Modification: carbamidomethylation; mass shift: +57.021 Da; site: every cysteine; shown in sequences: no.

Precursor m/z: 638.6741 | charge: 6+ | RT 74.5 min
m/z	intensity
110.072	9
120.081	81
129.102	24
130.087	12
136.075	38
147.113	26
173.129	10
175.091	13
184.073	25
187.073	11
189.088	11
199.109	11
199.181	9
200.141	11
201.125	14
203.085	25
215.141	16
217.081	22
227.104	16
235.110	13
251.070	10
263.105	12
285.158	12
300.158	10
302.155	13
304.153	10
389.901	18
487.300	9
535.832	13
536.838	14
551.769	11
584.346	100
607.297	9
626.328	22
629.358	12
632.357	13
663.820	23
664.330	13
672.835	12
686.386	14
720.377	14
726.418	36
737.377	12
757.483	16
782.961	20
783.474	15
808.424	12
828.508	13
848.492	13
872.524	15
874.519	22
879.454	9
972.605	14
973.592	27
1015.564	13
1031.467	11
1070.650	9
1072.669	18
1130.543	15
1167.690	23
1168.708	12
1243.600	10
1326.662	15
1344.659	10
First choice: SELNAYSHEVITILGEIDFMLGNLPELASARPAKK
Probability correct: 0.90
Modified residues: none
Formula: C171H276N44O53S
Theoretical neutral mass: 3825.9975 Da
Mass error: +0.9 ppm
Cleavages seen: 11 of 34
Measured neutral mass: 3826.001 Da
Residues the ladder does not order: S1-E2, L3-I11, I13-F19, G22-L24, E26-L27, S29-K34
Fragment assignments: 110.072 [imm. H], 120.081 [imm. F], 129.102 [y1-H2O], 130.087 [y1-NH3], 136.075 [imm. Y], 147.113 [y1], 187.073 [int. GE], 189.088 [a2], 199.109 [int. PE-CO], 200.141 [int. AK], 215.141 [int. IT], 217.081 [b2], 227.104 [int. PE], 235.110 [int. AY], 263.105 [int. DF], 285.158 [int. LGN], 300.158 [int. LGE], 302.155 [int. MLG], 389.901 [y11 3+], 584.346 [y11 2+], 663.820 [b12-H2O 2+], 672.835 [b12 2+], 726.418 [y14 2+], 757.483 [y7], 782.961 [y15 2+], 828.508 [y8], 848.492 [y16 2+], 1070.650 [y10], 1167.690 [y11], 1243.600 [b11], 1344.659 [b12]

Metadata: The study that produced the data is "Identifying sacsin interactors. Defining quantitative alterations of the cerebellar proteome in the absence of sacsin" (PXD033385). Species listed for the study: Homo sapiens and Mus musculus. Sample conditions: strain: C57BL/6; material: cerebellum; genotype: wild type; extract: whole tissue lysate (8 M urea); method: Orbitrap Exploris 480. The protein sample was treated with trypsin for digestion. Method used for fragmentation: HCD.